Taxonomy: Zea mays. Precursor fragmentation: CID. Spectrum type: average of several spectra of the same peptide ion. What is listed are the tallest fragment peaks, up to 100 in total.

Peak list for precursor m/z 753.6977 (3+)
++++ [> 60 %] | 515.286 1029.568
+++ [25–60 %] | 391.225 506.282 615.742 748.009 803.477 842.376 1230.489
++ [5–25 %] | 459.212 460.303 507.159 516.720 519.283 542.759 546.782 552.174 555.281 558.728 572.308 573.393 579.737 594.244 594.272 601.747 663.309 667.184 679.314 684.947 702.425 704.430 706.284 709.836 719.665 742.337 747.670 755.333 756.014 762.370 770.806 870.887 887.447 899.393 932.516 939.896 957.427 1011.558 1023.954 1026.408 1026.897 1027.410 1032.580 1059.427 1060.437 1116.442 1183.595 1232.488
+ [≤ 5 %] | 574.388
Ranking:
1. KYVQC[Carbamidomethyl]YGC[Carbamidomethyl]GNPETEILISK (prob. 99%)
Calculated monoisotopic mass: 2258.0711 Da
Matched intensity: 71%
Bond coverage: 13 of 18
Protein match: Eukaryotic translation initiation factor 5 (EIF5, P55876)
Organism: Zea mays
Order not shown by the fragments: K1-V3, L16-K19
Interpreted peaks: 460.303 = y4; 573.393 = y5; 702.425 = y6; 803.477 = y7; 932.516 = y8; 1029.568 = y9; 515.286 = y9^2; 572.308 = y10^2; 870.887 = y15^2; 391.225 = b3; 519.283 = b4; 679.314 = b5; 842.376 = b6; 899.393 = b7; 1059.427 = b8; 1116.442 = b9; 558.728 = b9^2; 1230.489 = b10; 615.742 = b10^2; 1011.558 = y9-H2O; 506.282 = y9-H2O^2; 1183.595 = y11-NH3; 770.806 = b13-NH3^2; 747.670 = p-H2O^3; 748.009 = p-NH3^3; 574.388 = y5 13C; 1060.437 = b8 13C